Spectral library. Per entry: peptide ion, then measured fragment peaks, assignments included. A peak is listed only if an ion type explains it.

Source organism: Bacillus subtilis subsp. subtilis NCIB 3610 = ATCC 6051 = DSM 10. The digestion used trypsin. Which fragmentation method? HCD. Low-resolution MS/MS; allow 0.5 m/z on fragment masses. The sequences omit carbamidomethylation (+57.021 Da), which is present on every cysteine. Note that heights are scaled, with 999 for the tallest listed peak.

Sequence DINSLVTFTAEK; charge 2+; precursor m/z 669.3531
201.17 999 a2
211.17 300 b2-H2O
229.07 310 b2
315.13 177 a3
343.11 176 b3
412.10 269 b4-H2O
448.17 196 y4
595.34 157 y5
696.33 421 y6
795.34 583 y7
796.31 233 y7 iso1
908.42 267 y8
995.59 213 y9
996.57 131 y9 iso1
Estimated probability: 99%

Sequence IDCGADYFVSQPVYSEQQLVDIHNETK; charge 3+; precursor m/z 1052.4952
248.10 186 y2
491.22 374 y4
628.27 615 y5
629.26 187 y5 iso1
632.09 185 b6
741.30 440 y6
742.34 162 y6 iso1
795.21 157 b7
856.32 587 y7
857.38 246 y7 iso1
942.32 324 b8
950.83 999 y16++
955.43 383 y8
1058.51 221 y18++
1068.55 281 y9
1196.61 140 y10
Estimated probability: 99%

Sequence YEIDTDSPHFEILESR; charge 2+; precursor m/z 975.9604
262.14 652 y2
265.17 649 a2
293.08 999 b2
391.15 182 y3
406.08 84 b3
504.19 217 y4
521.12 108 b4
617.32 307 y5
618.30 144 y5 iso1
737.12 84 b6
746.34 278 y6
830.38 286 y14++
893.34 298 y7
894.43 371 y15++
1030.57 127 y8
1127.52 554 y9
Estimated probability: 99%

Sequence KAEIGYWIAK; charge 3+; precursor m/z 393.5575
201.09 143 y2-NH3
218.20 999 y2
311.14 257 b3-H2O
329.14 319 b3
331.23 765 y3
442.25 196 b4
499.17 640 b5 or y4-H2O
517.20 723 y4
518.19 208 y4 iso1
662.20 330 b6
663.23 111 b6 iso1
680.28 128 y5
737.26 94 y6
Estimated probability: 99%